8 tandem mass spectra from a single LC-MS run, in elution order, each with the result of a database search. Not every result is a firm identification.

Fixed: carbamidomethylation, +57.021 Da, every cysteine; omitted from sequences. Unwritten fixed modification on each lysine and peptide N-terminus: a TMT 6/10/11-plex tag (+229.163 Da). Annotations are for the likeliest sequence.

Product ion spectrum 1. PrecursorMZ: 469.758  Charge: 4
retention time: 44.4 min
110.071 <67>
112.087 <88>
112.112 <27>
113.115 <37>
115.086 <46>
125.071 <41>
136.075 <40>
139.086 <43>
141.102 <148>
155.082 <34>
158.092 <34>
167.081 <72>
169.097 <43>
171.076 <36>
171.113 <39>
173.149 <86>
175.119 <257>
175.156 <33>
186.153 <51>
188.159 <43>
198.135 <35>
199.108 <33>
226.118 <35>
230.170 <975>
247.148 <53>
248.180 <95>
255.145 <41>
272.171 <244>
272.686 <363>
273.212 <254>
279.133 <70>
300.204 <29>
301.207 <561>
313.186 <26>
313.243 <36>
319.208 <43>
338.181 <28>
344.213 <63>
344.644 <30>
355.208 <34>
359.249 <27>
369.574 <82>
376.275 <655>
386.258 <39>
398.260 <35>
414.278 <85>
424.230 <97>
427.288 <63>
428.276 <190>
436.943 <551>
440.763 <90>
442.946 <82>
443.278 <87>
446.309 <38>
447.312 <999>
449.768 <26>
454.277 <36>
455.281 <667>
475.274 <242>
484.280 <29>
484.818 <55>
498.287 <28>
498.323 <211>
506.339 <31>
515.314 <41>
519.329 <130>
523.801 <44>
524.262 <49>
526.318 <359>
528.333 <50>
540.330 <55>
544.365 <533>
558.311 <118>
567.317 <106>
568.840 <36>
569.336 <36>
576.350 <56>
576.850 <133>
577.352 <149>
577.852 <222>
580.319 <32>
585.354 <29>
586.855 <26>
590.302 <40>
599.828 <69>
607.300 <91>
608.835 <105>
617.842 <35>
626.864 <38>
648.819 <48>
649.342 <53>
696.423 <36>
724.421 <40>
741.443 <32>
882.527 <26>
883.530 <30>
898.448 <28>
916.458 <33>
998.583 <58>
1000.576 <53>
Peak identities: 112.09 Imm-R-NH3, 141.10 internal AP-CO, 155.08 internal PG, 169.10 internal AP, 171.11 internal PT-CO, 199.11 internal PT, 226.12 internal PGA, 230.17 cleaved tag, 272.69 y3++, 273.21 a1, 301.21 b1, 355.21 internal PTR, 359.25 y1-NH3, 376.28 y1, 398.26 b2, 427.29 a3, 440.76 b7++, 447.31 y2, 455.28 b3, 475.27 b8-H3PO4++, 498.32 a4, 523.80 b9-H3PO4++, 524.26 b8++, 526.32 b4, 544.37 y3, 567.32 b10-H3PO4++, 580.32 internal PGAPTR, 607.30 b10-H2O++, 617.84 b11-H3PO4++, 626.86 y10-H3PO4++, 696.42 a6, 724.42 b6
What it could be:
1) APGAPTRS(ph)PSTPAK: firm
Elemental formula: C73[13C]8H137N20[15N]2O26P
Backbone bonds with an ion: 10 of 13
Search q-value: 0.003

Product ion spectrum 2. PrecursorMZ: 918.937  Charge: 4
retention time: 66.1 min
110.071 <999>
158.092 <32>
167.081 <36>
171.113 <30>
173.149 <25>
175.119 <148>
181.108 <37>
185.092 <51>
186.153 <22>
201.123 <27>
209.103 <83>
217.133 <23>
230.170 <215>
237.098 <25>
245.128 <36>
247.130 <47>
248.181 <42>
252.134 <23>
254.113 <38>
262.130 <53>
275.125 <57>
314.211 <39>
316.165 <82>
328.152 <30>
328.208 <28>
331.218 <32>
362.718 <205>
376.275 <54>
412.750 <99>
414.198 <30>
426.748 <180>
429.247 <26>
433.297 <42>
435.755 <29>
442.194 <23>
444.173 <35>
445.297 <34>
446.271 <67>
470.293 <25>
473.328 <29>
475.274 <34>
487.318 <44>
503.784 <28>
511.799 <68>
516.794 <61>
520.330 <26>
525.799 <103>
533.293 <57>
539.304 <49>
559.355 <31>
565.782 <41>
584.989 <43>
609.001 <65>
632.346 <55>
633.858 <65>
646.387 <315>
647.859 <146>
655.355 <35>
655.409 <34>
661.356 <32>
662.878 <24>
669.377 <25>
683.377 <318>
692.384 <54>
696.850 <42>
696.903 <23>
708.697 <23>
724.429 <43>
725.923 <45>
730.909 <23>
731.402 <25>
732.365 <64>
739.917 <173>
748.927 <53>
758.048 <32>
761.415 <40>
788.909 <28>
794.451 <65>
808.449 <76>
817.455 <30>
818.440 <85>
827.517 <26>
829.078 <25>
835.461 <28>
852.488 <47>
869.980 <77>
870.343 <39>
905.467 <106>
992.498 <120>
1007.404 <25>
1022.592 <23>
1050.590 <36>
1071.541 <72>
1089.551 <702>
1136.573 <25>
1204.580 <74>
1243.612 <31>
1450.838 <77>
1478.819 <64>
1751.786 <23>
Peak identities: 110.07 Imm-H, 158.09 y1-NH3, 167.08 internal PS-H2O, 175.12 y1, 181.11 internal HA-CO, 185.09 internal PS, 201.12 internal SI, 209.10 internal HA, 217.13 internal PF-CO, 230.17 cleaved tag, 245.13 internal PF, 247.13 internal HH-CO, 275.13 internal HH, 316.17 internal PFA, 328.21 b4++, 331.22 b1, 362.72 b5-H3PO4++, 426.75 b6-H3PO4++, 429.25 y4-NH3, 444.17 internal PSSGD, 446.27 y4, 470.29 b2-NH3, 475.27 b7-H3PO4++, 487.32 b2, 525.80 b8-H3PO4++, 559.36 y5, 565.78 b8-H2O++, 646.39 y6, 647.86 b10-H3PO4++, 655.41 b4, 683.38 b11-H3PO4++, 696.85 b10++, 724.43 b5-H3PO4, 732.37 b11++, 739.92 b12-H3PO4++, 761.42 y7, 788.91 b12++, 808.45 b13-H3PO4++, 818.44 y8, 852.49 b6-H3PO4, 905.47 y9, 992.50 y10, 1050.59 b8-H3PO4, 1071.54 y11-H2O, 1089.55 y11, 1204.58 y12, 1478.82 b12-H3PO4
What it could be:
1) TRPAS(ph)QPTPFALHHAASCEVDPSSGDSISLAR at M+1: firm
Elemental formula: C150[13C]4H245N45[15N]O54PS
Backbone bonds with an ion: 16 of 31

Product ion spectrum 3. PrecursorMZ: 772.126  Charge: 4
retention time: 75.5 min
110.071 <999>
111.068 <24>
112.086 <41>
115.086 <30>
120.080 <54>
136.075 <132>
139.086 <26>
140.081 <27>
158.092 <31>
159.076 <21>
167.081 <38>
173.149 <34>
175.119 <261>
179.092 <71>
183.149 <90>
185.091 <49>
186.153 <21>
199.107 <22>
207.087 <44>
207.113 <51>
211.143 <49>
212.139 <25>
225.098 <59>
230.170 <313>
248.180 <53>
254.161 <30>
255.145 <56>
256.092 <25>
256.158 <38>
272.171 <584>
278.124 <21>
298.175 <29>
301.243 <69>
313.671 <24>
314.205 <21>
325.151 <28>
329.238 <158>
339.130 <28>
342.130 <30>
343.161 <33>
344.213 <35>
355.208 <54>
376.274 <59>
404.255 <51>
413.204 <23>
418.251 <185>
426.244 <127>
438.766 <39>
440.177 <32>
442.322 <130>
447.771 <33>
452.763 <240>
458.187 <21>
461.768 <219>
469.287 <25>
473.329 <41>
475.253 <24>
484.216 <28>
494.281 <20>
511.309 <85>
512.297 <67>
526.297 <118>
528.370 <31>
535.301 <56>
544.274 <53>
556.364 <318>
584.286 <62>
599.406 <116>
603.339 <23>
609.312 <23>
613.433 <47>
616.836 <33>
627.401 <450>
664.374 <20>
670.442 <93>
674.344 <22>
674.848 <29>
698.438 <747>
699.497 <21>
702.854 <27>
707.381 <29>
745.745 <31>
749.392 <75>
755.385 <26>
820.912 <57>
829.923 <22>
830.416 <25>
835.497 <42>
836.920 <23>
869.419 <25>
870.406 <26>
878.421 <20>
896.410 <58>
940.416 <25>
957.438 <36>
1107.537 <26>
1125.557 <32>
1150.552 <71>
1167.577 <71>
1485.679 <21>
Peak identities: 110.07 Imm-H, 112.09 Imm-R-NH3, 120.08 Imm-F, 136.08 Imm-Y, 158.09 y1-NH3, 159.08 internal GT, 175.12 y1, 183.15 internal LP-CO, 207.09 internal HS-H2O, 211.14 internal LP, 225.10 internal HS, 230.17 cleaved tag, 254.16 y2-H2O, 255.15 y2-NH3, 256.16 y4-H3PO4++, 272.17 y2, 298.18 internal PIS, 301.24 a1, 313.67 y5-H3PO4++, 329.24 b1, 355.21 y3-H3PO4, 413.20 internal PISD, 418.25 b6++, 442.32 b2, 452.76 b7-H2O++, 461.77 b7++, 511.31 y4-H3PO4, 526.30 b8-H2O++, 528.37 a3, 535.30 b8++, 556.36 b3, 584.29 y10-H3PO4++, 599.41 a4, 616.84 b9++, 627.40 b4, 670.44 a5, 698.44 b5, 820.91 y15-H3PO4++, 835.50 b6, 870.41 y7-H3PO4, 957.44 y8-H3PO4, 1167.58 y10-H3PO4
What it could be:
1) VINAAHSFYNGTTTLPISDEDRT(ph)PR at M+1: firm
Elemental formula: C128[13C]4H208N36[15N]O46P
Backbone bonds with an ion: 11 of 24

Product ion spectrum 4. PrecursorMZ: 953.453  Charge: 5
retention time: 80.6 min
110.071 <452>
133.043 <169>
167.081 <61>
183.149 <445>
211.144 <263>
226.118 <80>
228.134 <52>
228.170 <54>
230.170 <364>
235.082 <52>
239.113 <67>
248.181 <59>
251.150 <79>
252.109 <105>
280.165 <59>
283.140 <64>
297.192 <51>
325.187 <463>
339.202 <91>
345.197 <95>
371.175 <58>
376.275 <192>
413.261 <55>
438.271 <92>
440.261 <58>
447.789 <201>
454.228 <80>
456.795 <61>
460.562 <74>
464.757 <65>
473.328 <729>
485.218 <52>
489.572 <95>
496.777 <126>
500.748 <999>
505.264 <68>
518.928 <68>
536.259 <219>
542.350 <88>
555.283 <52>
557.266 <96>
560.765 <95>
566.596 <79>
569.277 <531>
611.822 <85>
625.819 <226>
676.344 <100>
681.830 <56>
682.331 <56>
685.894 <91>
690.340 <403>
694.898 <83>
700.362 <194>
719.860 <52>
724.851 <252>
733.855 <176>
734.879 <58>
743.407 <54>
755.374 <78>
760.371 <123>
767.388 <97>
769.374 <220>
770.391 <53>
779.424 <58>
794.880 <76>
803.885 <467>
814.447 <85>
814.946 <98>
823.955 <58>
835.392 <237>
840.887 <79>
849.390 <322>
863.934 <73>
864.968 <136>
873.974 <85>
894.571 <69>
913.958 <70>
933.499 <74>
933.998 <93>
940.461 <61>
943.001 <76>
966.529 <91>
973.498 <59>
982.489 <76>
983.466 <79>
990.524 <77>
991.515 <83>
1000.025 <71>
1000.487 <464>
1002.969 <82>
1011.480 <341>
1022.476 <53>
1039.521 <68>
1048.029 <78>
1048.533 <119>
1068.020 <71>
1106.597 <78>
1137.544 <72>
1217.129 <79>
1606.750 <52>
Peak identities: 110.07 Imm-H, 133.04 Imm-C(cam), 183.15 internal PL-CO, 211.14 internal PL, 228.13 internal LN, 230.17 cleaved tag, 239.11 internal HT, 251.15 b2++, 252.11 internal NH, 325.19 internal PLN, 339.20 internal PLQ, 345.20 b1, 371.18 internal CPL, 376.28 y1, 438.27 internal PLNL, 447.79 y6-H3PO4++, 460.56 b10+++, 473.33 y2, 485.22 internal CPLN, 489.57 b11+++, 496.78 y6++, 500.75 b7++, 542.35 y3-H3PO4, 560.77 b8-NH3++, 566.60 b13+++, 569.28 b8++, 625.82 b9++, 681.83 b10-NH3++, 682.33 b10-NH3++ 13C, 690.34 b10++, 724.85 b11-H2O++, 733.86 b11++, 734.88 y10-H3PO4++, 760.37 b12-H2O++, 767.39 b5-NH3, 769.37 b12++, 849.39 b13++, 894.57 y6-H3PO4, 913.96 y14-H3PO4++, 983.47 b7-NH3, 1000.49 b7, 1002.97 b16-NH3++, 1011.48 b16++, 1022.48 y15-H2O++, 1068.02 b17++, 1137.54 b8
What it could be:
1) DREGPTDHLESACPLNLPLQNNHTAADMYLS(ph)PVRS(ph)PK at M+1: fair
2) DREGPTDHLESACPLNLPLQNNHTAADMY(ph)LSPVRS(ph)PK at M+1: speculative
3) DREGPTDHLESACPLNLPLQNNHT(ph)AADMYLSPVRS(ph)PK at M+1: speculative
The fragments leave the site open.

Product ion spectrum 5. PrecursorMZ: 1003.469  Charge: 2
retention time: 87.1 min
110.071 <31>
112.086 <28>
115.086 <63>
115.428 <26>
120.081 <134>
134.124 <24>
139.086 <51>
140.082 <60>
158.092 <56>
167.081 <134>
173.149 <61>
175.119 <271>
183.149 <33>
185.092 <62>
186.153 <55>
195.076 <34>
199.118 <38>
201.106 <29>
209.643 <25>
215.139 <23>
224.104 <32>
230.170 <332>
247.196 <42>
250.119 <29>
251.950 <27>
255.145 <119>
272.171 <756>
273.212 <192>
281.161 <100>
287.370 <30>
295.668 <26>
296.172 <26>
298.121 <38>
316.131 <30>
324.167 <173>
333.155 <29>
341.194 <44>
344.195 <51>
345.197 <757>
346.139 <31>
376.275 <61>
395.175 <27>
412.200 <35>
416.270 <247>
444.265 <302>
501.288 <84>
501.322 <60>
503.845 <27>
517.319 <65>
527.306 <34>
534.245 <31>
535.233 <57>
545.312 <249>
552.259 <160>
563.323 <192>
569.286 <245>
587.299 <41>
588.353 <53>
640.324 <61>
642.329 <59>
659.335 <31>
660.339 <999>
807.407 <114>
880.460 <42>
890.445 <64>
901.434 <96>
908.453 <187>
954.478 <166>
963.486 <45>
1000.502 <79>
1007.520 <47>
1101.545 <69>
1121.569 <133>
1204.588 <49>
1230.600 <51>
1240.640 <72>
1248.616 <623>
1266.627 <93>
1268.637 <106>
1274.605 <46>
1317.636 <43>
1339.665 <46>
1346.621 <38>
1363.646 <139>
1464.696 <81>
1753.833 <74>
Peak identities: 112.09 Imm-R-NH3, 120.08 Imm-F, 158.09 y1-NH3, 167.08 internal SP-H2O, 175.12 y1, 185.09 internal SP, 230.17 cleaved tag, 255.15 y2-NH3, 272.17 y2, 298.12 internal PMS-H2O, 316.13 internal PMS, 333.16 internal GGFA, 341.19 y3-H2O, 345.20 b1, 416.27 a2, 444.27 b2, 517.32 a3, 527.31 b3-H2O, 545.31 b3, 569.29 y5-H2O, 587.30 y5, 640.32 y6-H2O, 642.33 b4-H2O, 660.34 b4, 807.41 b5, 890.45 b6-H3PO4, 901.43 y9-H2O, 954.48 precursor-H3PO4++, 1000.50 y10-H2O, 1101.55 y11-H3PO4, 1248.62 y12-H3PO4, 1363.65 y13-H3PO4, 1464.70 y14-H3PO4
What it could be:
1) DVTN(deam)FT(ph)VGGFAPMSPR: good
Elemental formula: C83[13C]4H134N20[15N]O29PS
Backbone bonds with an ion: 8 of 15

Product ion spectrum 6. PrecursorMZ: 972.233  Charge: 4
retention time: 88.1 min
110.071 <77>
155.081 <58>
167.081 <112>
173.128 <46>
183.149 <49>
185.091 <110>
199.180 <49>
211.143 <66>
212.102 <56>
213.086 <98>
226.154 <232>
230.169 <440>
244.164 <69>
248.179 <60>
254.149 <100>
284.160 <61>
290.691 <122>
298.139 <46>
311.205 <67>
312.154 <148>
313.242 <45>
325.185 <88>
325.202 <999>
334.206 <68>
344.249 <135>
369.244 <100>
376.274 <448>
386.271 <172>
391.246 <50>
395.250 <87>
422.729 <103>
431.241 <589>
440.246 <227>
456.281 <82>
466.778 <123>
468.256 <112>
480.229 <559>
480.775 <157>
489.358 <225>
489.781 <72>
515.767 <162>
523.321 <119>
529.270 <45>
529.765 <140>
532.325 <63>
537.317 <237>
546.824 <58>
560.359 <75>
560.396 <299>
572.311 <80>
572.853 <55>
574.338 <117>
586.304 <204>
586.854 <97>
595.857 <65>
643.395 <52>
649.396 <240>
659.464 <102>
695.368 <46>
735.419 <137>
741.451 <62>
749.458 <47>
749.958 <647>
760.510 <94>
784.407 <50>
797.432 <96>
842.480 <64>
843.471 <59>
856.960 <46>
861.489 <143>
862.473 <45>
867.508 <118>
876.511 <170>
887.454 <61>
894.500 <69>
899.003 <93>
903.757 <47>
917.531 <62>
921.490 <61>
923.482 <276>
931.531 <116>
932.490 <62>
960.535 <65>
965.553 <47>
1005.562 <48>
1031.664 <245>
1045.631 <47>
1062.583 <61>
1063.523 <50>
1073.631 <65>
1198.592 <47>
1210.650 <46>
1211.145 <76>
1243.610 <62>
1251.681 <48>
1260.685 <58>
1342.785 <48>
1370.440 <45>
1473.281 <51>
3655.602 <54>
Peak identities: 230.17 cleaved tag, 376.27 y1, 422.73 y5-NH3++, 431.24 y5++, 480.78 y6++, 537.32 y7++, 586.85 y8++, 861.49 y5, 960.54 y6, 1073.63 y7
What it could be:
1) TLADDLQTSSTEEEVPCCGYLNVLVNQGWK at M+1: tentative
2) PRPSSPAVTSLASPPLCFGSFLSCVCQTFSRSR: speculative
3) TLADDLQTSSTEEEVPCCGYLN(deam)VLVNQGWK: speculative

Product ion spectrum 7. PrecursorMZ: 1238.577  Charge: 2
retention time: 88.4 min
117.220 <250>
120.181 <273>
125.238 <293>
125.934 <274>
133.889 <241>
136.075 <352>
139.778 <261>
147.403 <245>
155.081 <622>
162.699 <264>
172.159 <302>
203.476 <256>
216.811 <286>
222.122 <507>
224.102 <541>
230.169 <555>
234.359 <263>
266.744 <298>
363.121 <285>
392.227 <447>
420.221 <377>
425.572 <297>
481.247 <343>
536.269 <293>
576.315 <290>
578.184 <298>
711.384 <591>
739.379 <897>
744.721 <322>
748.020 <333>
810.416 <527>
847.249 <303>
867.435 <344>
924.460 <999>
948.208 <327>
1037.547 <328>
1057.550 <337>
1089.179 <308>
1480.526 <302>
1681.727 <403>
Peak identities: 136.08 Imm-Y, 230.17 cleaved tag, 536.27 y5, 576.32 b4, 711.38 a5, 739.38 b5, 810.42 b6, 867.44 b7, 924.46 b8, 1037.55 b9
What it could be:
1) TTSGYAGGLSSAYGGLTS(ph)PGLSY: tentative
2) TTSGYAGGLSSAYGGLTSPGLSY(ph): speculative
3) TTSGYAGGLS(ph)SAYGGLTSPGLSY: speculative
4) TTSGYAGGLSS(ph)AYGGLTSPGLSY: speculative
The fragments leave the site open.

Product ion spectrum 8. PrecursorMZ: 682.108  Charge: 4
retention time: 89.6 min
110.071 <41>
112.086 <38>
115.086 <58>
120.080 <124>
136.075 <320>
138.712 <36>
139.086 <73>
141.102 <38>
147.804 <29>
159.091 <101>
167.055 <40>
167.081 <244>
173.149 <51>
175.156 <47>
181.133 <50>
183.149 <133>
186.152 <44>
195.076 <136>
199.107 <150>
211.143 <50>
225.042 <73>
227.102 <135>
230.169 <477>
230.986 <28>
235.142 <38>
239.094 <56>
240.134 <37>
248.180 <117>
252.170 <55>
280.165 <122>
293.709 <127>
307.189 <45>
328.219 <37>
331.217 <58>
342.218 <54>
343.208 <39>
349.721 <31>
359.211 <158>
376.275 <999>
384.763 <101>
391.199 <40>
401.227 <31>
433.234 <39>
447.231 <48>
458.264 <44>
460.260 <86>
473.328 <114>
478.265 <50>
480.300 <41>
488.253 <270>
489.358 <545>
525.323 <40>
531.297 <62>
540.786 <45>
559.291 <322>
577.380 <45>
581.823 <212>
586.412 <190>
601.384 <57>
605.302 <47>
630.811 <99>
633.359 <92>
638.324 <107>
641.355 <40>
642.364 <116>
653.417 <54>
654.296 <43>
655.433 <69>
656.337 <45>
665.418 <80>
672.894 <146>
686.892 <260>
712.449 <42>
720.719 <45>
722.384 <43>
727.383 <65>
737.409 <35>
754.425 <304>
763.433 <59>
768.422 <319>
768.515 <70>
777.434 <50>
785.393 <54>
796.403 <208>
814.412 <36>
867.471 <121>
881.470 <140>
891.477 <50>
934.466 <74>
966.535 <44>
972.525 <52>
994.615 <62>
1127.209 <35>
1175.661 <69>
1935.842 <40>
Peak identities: 112.09 Imm-R-NH3, 136.08 Imm-Y, 183.15 internal PL-CO, 211.14 internal PL, 230.17 cleaved tag, 240.13 internal APA, 293.71 y3++, 328.22 y4-H3PO4++, 331.22 a1, 359.21 b1, 376.28 y1, 384.76 y5-H3PO4++, 460.26 a2, 488.25 b2, 489.36 y2, 531.30 a3, 559.29 b3, 577.38 internal PLRPL, 581.82 b9-H3PO4++, 586.41 y3, 630.81 b9++, 655.43 y4-H3PO4, 656.34 b4, 686.89 b11-H3PO4++, 727.38 b5, 768.42 b12-H3PO4++, 768.52 y5-H3PO4, 796.40 b6-H3PO4
What it could be:
1) EEAPAS(ph)PLRPLYPQIS(ph)PLK at M+1: firm
Elemental formula: C113[13C]8H198N26[15N]2O38P2
Backbone bonds with an ion: 9 of 18

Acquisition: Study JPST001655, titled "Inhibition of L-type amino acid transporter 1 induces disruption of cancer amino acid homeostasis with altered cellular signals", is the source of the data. Sample source (organism): Homo sapiens. Phosphoproteomics of three human biliary tract cancer cell lines treated briefly with the LAT1 inhibitor JPH203 versus untreated controls. Cells were treated for 15 or 30 minutes to find immediate phosphorylation signaling changes. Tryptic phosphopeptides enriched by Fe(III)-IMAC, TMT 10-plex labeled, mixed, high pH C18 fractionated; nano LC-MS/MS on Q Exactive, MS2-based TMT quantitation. Recorded for this sample: material: biliary tract cancer cells; strain: KKU-100; time: 15 min; extract: Fe(III)-IMAC phosphopeptide enrichment. Digestion of the proteins employed trypsin. MS instrument: Q Exactive.